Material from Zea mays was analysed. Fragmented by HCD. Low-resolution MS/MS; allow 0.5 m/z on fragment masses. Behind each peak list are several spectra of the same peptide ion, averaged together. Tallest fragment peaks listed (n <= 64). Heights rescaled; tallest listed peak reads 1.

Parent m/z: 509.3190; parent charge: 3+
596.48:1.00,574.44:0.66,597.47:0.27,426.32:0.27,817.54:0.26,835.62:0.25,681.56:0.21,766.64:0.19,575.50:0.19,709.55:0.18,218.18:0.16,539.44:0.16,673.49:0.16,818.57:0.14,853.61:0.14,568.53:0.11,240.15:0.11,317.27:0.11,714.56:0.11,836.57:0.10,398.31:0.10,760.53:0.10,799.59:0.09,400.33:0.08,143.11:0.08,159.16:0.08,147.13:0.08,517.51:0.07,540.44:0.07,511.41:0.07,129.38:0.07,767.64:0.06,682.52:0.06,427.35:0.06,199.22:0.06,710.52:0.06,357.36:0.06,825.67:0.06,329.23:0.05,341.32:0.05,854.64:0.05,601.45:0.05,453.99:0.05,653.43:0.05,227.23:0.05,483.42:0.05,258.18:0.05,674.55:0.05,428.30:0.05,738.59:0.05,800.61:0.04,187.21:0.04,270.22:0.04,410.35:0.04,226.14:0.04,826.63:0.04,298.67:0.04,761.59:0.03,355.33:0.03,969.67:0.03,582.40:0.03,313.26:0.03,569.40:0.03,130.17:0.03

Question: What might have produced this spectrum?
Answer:
1) RVGILGLGSVGSLVAK (firm, 99%)

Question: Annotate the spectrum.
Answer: 596.48 b6; 574.44 y6; 597.47 b6+i; 426.32 b4; 817.54 y9; 835.62 b9-18; 681.56 a7 or b15-18^2; 766.64 b8; 575.50 y6+i; 709.55 b7; 218.18 y2; 539.44 b5; 673.49 y7; 818.57 y9+i; 853.61 b9; 317.27 y3; 836.57 b9-18+i; 398.31 a4; 760.53 y8; 400.33 y9-18^2; 159.16 y3^2; 147.13 y1; 517.51 y5; 540.44 b5+i; 511.41 a5; 767.64 b8+i; 710.52 b7+i; 854.64 b9+i; 674.55 y7+i; 270.22 b5^2; 761.59 y8+i; 355.33 b7^2; 969.67 y11-18; 313.26 b3

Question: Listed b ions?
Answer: b3, b4, b5, b6, b7, b8 and b9.